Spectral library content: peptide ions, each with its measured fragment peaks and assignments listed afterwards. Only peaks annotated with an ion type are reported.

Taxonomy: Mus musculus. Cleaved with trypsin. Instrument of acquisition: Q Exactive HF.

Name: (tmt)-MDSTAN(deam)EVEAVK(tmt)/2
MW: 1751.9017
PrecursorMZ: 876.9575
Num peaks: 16
230.170 100 cleaved tag
333.216 5 a1+
361.210 18 b1+
376.276 54 y1+
475.343 15 y2+
476.237 50 b2+
546.381 17 y3+
563.270 15 b3+
664.318 8 b4+
675.424 8 y4+
850.381 42 b6+
903.535 6 y6+
979.425 26 b7+
1078.493 5 b8+
1207.534 23 b9+
1278.570 6 b10+
P(correct): 99%

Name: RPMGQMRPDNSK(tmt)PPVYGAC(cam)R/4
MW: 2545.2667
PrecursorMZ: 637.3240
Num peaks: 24
133.043 7 Imm-C(cam)
136.076 9 Imm-Y
157.109 23 y1-H2O+
158.093 6 y1-NH3+
175.119 48 y1+
230.170 100 cleaved tag
294.181 5 internal PPV
318.124 7 y2-NH3+
411.700 5 y7++
429.215 7 b7++
460.226 6 y8++
463.207 17 y4+
526.741 15 b9-NH3++
535.255 32 b9++
542.287 6 a5+
543.284 8 b12+++
570.282 16 b5+
626.273 31 y5+
701.322 9 b6+
739.394 8 y11++
797.395 6 y19+++
822.393 31 y7+
840.395 6 b7-NH3+
919.447 45 y8+
P(correct): 99%

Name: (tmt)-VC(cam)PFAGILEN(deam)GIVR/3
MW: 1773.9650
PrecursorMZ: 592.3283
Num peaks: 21
120.081 58 Imm-F
158.093 4 y1-NH3+
175.119 34 y1+
230.170 54 cleaved tag
257.161 14 y2-NH3+
274.188 4 y2+
286.140 6 internal N(deam)GI
301.244 12 a1+
329.239 31 b1+
444.293 66 y4+
461.274 15 a2+
489.270 100 b2+
542.294 6 y5-NH3+
559.321 27 y5+
670.351 5 y6-H2O+
688.364 26 y6+
705.396 18 a4+
733.391 18 b4+
801.448 6 y7+
804.428 20 b5+
861.448 44 b6+
P(correct): 99%